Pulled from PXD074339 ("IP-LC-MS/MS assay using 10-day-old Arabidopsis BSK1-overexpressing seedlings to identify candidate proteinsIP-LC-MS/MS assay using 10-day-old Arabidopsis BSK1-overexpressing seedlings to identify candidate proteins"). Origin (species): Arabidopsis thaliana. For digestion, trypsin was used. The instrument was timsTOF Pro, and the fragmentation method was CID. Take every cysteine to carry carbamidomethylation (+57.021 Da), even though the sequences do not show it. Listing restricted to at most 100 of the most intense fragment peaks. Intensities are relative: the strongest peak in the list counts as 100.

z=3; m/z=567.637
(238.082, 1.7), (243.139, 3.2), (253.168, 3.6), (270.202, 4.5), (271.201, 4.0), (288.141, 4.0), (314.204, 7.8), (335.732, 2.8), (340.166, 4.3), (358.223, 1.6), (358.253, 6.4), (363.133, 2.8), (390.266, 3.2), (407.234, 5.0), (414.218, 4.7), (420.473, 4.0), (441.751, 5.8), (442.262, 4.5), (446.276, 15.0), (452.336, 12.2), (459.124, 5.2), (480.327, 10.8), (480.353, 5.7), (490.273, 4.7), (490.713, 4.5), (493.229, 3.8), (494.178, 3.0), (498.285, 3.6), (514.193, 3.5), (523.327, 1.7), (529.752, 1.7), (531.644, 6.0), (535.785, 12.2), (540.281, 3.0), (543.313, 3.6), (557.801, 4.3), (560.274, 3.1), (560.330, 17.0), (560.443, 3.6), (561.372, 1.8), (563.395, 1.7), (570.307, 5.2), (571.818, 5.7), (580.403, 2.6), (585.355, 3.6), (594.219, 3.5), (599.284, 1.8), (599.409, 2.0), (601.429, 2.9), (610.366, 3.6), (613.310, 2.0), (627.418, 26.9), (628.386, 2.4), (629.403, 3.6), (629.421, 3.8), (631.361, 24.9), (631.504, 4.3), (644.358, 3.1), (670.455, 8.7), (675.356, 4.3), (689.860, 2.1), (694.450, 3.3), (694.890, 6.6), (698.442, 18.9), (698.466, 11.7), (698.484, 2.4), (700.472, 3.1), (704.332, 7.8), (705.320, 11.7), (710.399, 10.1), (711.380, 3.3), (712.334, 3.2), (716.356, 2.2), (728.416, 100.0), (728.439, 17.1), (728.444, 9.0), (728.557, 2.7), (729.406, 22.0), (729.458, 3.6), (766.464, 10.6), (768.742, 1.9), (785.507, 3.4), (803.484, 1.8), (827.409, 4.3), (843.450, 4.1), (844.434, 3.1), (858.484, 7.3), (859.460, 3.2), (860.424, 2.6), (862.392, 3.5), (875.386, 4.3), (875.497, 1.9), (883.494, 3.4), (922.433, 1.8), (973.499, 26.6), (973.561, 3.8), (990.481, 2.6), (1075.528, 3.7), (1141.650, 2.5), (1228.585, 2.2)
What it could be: {"LRPLFACDPANGLTR": 0.99}
Modifications: only the fixed ones
Backbone bonds with an ion: 9 of 14
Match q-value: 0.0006
Neutral mass: 1699.889 Da
Peptide ends: one end was not made by the enzyme
Order taken from the database: L1-R2, P3-L4, G12-R15
Fragment annotation: 253.17 b2-17, 314.20 b5^2+, 340.17 int. PANG, 446.28 y4, 452.34 a4, 480.33 b4, 493.23 y9-18^2+, 494.18 int. FACD, 535.79 b9^2+, 560.33 y5, 610.37 b5-17, 631.36 y6, 698.44 b6, 710.40 y7-18, 711.38 y7-17, 716.36 y13^2+, 728.42 y7, 843.45 y8, 858.48 b7, 973.50 b8